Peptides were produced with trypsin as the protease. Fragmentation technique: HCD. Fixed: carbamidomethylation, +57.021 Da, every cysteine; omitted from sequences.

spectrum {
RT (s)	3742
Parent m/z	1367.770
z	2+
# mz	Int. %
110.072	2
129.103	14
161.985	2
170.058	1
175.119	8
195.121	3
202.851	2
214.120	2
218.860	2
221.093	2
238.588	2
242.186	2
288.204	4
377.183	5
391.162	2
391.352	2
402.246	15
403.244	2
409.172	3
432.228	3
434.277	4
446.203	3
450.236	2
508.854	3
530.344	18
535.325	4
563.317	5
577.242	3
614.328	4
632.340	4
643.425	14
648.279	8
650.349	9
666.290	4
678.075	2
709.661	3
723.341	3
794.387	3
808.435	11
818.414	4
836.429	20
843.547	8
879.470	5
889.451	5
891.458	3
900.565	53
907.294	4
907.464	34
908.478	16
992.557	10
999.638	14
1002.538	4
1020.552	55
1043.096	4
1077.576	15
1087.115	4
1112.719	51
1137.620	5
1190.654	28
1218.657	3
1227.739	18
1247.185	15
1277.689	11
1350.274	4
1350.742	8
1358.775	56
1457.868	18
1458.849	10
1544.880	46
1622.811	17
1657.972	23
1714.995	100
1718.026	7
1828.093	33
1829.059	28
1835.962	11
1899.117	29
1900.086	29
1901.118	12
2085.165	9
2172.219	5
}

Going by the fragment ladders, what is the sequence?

A neutral mass of 2733.525 Da follows from the precursor at m/z 1367.770 with charge 2+.

From the C-terminus, the y series, with water plus one proton (19.018) as its origin:
y1 175.119: +156.101 = R
y2 288.204: +113.085 = L/I
y3 402.246: +114.042 = N
y4 530.344: +128.098 = K
y5 643.425: +113.081 = L/I
y7 843.547: +200.122 = a gap consistent with L/I + S, or T + V
y8 900.565: +57.018 = G
y9 999.638: +99.073 = V
y10 1112.719: +113.081 = L/I
y11 1227.739: +115.020 = D
y12 1358.775: +131.036 = M
y14 1544.880: +186.105 = a gap consistent with S + V
y15 1657.972: +113.092 = L/I
y16 1714.995: +57.023 = G
y17 1828.093: +113.098 = L/I
y18 1899.117: +71.024 = A
y20 2172.219: +273.102 = a gap consistent with C(+57.02) + L/I, or S + W
Subtract the last y ion from the whole peptide (MH+): 562.31 = a stretch of undetermined residues

b series | from N-terminus | start H+ (1.007):
b2 242.186: +241.179 = a gap consistent with K + L/I
b? 563.317: +321.131 = a stretch of undetermined residues
b? 650.349: +87.032 = S
b? 836.429: +186.080 = W
b? 907.464: +71.035 = A
b? 1020.552: +113.088 = L/I
b? 1077.576: +57.024 = G
b? 1190.654: +113.078 = L/I
b? 1277.689: +87.035 = S
b? 1622.811: +345.122 = a stretch of undetermined residues

Given the precursor mass, the b ion at 1277.689 and the y ion at 1358.775 break bonds that are 99.08 apart: V

Partial sequence: [241.179 Da][321.131 Da]SWALGLSVMDLVG[200.122 Da]LKNLR. I and L are not distinguished.

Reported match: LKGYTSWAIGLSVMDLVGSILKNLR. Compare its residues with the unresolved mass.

The gap of 241.179 is LK, calculated 241.179.
The gap of 321.131 is GYT, calculated 321.132.
The gap of 200.122 is SI, calculated 200.116.
Whole peptide: calculated 2733.525 Da, measured 2733.525.

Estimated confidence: 99%
Fragment annotation: y1 175.12 | y2 288.20 | y3 402.25 | y4 530.34 | y5 643.43 | y7 843.55 | y8 900.57 | y9 999.64 | y10 1112.72 | y11 1227.74 | y12 1358.78 | y13 1457.87 | y14 1544.88 | y15 1657.97 | y16 1715.00 | y17 1828.09 | y18 1899.12 | y19 2085.17 | y19++ 1043.10 | y20 2172.22 | y22++ 1218.66 | y23++ 1247.19 | b2 242.19 | b5 563.32 | b6 650.35 | b7 836.43 | b8 907.46 | b9 1020.55 | b10 1077.58 | b11 1190.65 | b12 1277.69 | b15 1622.81 | b6-H2O 632.34 | b7-H2O 818.41 | b8-H2O 889.45 | b9-H2O 1002.54 | a5 535.33 | a7 808.44 | a8 879.47 | a9 992.56 | internal GY 221.09 | internal GYTS 409.17 | internal TSWA 446.20 | internal KGYT 450.24